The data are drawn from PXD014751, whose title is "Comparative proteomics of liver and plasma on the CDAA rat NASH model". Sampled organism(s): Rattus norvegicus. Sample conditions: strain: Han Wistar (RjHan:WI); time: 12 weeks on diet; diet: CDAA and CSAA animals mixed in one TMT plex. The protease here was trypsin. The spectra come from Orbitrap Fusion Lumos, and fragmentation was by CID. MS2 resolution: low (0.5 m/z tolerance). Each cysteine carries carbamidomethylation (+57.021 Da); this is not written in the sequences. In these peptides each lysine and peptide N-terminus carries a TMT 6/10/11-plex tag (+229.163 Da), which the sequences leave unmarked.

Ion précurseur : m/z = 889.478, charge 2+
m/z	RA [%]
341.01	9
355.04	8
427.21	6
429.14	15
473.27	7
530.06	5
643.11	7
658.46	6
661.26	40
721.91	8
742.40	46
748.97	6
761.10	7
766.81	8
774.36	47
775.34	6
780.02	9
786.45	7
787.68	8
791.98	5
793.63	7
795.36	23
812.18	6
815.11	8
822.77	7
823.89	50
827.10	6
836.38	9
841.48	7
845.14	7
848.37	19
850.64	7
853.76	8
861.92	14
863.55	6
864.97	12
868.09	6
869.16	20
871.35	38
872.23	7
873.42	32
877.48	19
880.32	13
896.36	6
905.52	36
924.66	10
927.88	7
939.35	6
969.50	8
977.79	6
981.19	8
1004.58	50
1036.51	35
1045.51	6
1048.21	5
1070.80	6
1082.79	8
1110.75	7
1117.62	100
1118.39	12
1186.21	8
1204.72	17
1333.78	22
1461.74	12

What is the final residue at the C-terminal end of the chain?
Leucine or isoleucine, symbol L/I.

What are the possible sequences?
GIQDVYVLSEQQGL
Confidence in the match: near certain, 99%

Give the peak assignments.
661.26  y6+
774.36  y7+ +L
873.42  y8+ +V
1036.51  y9+ +Y
742.40  b5+
905.52  b6+ +Y
1004.58  b7+ +V
1117.62  b8+ +L
1204.72  b9+ +S
1333.78  b10+ +E
1461.74  b11+ +Q
427.21  y4-H2O+
877.48  a6+
880.32  precursor-H2O++
775.34  y7+ 13C

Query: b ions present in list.
b5, b6, b7, b8, b9, b10 and b11.

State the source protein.
Major vault protein (Mvp, Q62667), residues 319 to 332.

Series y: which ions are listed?
y6, y7, y8 and y9.